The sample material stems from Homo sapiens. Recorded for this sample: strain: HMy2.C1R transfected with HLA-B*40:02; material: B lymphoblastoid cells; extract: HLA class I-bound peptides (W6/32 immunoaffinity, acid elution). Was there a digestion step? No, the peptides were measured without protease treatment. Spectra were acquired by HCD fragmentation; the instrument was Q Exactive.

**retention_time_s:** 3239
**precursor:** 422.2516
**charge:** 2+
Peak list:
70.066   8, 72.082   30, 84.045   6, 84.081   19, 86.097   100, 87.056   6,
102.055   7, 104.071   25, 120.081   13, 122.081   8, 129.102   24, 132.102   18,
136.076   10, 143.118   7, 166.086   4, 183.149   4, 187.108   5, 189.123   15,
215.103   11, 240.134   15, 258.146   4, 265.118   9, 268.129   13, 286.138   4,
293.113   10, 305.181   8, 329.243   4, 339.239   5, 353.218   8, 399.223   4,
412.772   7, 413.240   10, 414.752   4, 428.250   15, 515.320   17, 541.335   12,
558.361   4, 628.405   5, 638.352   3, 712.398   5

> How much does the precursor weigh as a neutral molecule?
Applying (m/z − 1.00728) × 2 yields 842.489 Da.

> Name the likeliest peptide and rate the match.
KEAVLNGL, probability 99%

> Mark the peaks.
V immonium = 72.08 | E-H2O immonium = 84.05 | K-NH3 immonium = 84.08 | L/I immonium = 86.10 | N immonium = 87.06 | E immonium = 102.06 | y1 = 132.10 | y2 = 189.12 | b2-H2O = 240.13 | b2 = 258.15 | y3-NH3 = 286.14 | y4-NH3 = 399.22 | int. EAVL = 413.24 | b4 = 428.25 | y5 = 515.32 | b5 = 541.34 | b6-NH3 = 638.35 | b7 = 712.40

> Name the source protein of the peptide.
ATP synthase F(0) complex subunit g, mitochondrial (ATP5MG, O75964), residues 71 to 78.

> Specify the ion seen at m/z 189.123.
Peak m/z 189.123 -> y2: the last 2 residues (GL), charge 1+.

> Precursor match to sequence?
Calc. m/z 422.2504, error +2.9 ppm.

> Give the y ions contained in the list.
y1, y2 and y5.